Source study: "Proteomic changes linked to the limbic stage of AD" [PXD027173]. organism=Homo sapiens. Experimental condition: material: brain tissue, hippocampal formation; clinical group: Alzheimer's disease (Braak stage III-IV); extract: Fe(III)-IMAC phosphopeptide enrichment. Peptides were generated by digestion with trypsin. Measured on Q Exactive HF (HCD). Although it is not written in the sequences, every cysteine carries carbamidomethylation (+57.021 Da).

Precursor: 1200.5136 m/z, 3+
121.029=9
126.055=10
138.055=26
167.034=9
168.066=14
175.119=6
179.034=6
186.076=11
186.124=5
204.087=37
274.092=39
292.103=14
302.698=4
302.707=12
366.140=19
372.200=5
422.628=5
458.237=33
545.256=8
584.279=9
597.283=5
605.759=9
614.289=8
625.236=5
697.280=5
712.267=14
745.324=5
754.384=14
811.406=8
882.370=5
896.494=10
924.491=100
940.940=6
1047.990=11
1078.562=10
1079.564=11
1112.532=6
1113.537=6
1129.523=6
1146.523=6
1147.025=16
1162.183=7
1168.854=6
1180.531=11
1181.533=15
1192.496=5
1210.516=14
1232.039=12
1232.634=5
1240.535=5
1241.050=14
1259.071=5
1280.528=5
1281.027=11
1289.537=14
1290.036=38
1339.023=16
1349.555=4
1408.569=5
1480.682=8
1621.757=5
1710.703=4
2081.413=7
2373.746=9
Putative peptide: SAGRPDAVGLPGPGGSEDTASDVS[Phospho]EPSGSAVSS[Phospho]PGER
Est. probability: 70%
Other possibilities: SAGRPDAVGLPGPGGSEDTAS[Phospho]DVSEPSGSAVSS[Phospho]PGER, 5%; SAGRPDAVGLPGPGGS[Phospho]EDTASDVSEPSGSAVSS[Phospho]PGER, 5%
Localization is not certain.
Observed mass: 3598.519 Da
Marked peaks (best match):
b10: 924.491
y27-H3PO4 2+ 13C: 1290.036
y4: 458.237
b25-H3PO4 2+ 13C: 1147.025
y6: 712.267
b8: 754.384
y27-H3PO4 2+: 1289.537
y12: 1210.516
b12 13C: 1079.564
b12: 1078.562
a10: 896.494
y12 2+: 605.759
b6: 584.279
y6-H3PO4: 614.289
b9: 811.406
b25-H3PO4 2+: 1146.523
y12-H3PO4 13C: 1113.537
y1: 175.119
y12-H3PO4: 1112.532
y5: 625.236
y12-H2O: 1192.496
y8: 882.370
b14: 1232.634
y14-H3PO4: 1408.569
b4: 372.200